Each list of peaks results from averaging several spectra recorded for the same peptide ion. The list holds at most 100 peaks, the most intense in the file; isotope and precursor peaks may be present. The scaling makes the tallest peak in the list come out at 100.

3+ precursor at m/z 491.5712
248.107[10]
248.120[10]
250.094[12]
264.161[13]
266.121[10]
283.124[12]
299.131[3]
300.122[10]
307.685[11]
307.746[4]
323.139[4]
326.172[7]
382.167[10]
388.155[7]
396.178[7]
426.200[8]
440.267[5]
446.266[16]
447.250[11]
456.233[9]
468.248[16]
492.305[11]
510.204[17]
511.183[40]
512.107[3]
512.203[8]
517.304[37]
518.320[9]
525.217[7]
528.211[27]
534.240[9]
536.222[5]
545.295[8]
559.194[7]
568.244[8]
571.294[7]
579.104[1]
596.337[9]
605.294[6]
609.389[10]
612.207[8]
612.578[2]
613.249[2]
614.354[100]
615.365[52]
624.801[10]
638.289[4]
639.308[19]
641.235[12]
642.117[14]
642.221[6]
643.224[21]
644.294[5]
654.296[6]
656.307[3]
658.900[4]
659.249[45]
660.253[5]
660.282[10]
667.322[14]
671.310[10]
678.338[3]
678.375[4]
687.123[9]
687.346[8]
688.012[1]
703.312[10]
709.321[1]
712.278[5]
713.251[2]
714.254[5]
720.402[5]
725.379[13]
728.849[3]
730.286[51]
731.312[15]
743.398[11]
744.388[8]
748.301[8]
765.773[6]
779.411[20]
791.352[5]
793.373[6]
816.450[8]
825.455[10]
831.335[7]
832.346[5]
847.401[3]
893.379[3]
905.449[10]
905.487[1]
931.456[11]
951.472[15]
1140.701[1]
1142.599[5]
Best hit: QHFDMAEPAWLK [99%]
Molecular formula: C68H97N17O18S
Calculated monoisotopic mass: 1471.6918 Da
Share of listed intensity explained: 46%
Backbone bonds with an ion: 7 of 11
Residues the ladder does not order: Q1-H2, F3-D4, W10-K12
Marked peaks: 446.266 y3 | 517.304 y4 | 614.354 y5 | 307.685 y5++ | 743.398 y6 | 266.121 b2 | 528.211 b4 | 659.249 b5 | 730.286 b6 | 725.379 y6-H2O | 248.107 b2-H2O | 510.204 b4-H2O | 511.183 b4-NH3 | 641.235 b5-H2O | 642.221 b5-NH3 | 712.278 b6-H2O | 713.251 b6-NH3 | 468.248 internal PAWL | 615.365 y5 isotope | 660.253 b5 isotope

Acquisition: The origin of the sample is Zea mays. MS2 fragmentation method: CID.